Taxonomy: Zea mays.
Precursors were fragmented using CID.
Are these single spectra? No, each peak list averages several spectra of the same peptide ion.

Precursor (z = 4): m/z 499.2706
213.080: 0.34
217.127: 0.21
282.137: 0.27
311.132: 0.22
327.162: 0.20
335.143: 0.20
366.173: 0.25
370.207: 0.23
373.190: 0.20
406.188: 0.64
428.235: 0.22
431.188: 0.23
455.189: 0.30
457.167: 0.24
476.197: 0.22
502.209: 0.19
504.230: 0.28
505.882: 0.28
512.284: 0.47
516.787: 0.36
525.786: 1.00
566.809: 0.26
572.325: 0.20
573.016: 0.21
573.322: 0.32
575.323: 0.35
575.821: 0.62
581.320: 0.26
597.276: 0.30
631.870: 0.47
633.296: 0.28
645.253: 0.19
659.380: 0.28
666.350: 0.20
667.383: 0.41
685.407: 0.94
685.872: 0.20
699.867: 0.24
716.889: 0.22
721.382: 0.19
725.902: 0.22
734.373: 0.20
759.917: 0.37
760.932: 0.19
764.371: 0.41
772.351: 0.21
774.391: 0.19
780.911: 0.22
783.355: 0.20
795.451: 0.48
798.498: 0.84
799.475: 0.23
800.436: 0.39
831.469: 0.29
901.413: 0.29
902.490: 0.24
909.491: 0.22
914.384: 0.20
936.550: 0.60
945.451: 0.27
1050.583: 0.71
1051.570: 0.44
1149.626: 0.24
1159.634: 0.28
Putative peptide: GEFAAANAIVDHLIFHLR
Certainty: 99%
Mods: none
Elemental formula: C92H140N26O24
Calculated monoisotopic mass: 1993.0534 Da
Matched intensity: 38%
Identified fragments:
213.080: 0.34 (none)
217.127: 0.21 (none)
282.137: 0.27 (none)
311.132: 0.22 (none)
327.162: 0.20 (none)
335.143: 0.20 (none)
366.173: 0.25 (int(DHL))
370.207: 0.23 (int(ANAI))
373.190: 0.20 (none)
406.188: 0.64 (none)
428.235: 0.22 (none)
431.188: 0.23 (none)
455.189: 0.30 (none)
457.167: 0.24 (none)
476.197: 0.22 (b5)
502.209: 0.19 (none)
504.230: 0.28 (none)
505.882: 0.28 (none)
512.284: 0.47 (none)
516.787: 0.36 (y8-H2O^2)
525.786: 1.00 (y8^2)
566.809: 0.26 (y9-NH3^2)
572.325: 0.20 (y4)
573.016: 0.21 (none)
573.322: 0.32 (none)
575.323: 0.35 (y9^2)
575.821: 0.62 (none)
581.320: 0.26 (none)
597.276: 0.30 (none)
631.870: 0.47 (y10^2)
633.296: 0.28 (none)
645.253: 0.19 (none)
659.380: 0.28 (none)
666.350: 0.20 (none)
667.383: 0.41 (y11^2)
685.407: 0.94 (y5)
685.872: 0.20 (none)
699.867: 0.24 (none)
716.889: 0.22 (none)
721.382: 0.19 (none)
725.902: 0.22 (none)
734.373: 0.20 (none)
759.917: 0.37 (y13^2)
760.932: 0.19 (none)
764.371: 0.41 (none)
772.351: 0.21 (none)
774.391: 0.19 (none)
780.911: 0.22 (none)
783.355: 0.20 (none)
795.451: 0.48 (y14^2)
798.498: 0.84 (y6)
799.475: 0.23 (none)
800.436: 0.39 (none)
831.469: 0.29 (none)
901.413: 0.29 (none)
902.490: 0.24 (none)
909.491: 0.22 (none)
914.384: 0.20 (none)
936.550: 0.60 (none)
945.451: 0.27 (none)
1050.583: 0.71 (y8)
1051.570: 0.44 (y8 13C)
1149.626: 0.24 (y9)
1159.634: 0.28 (none)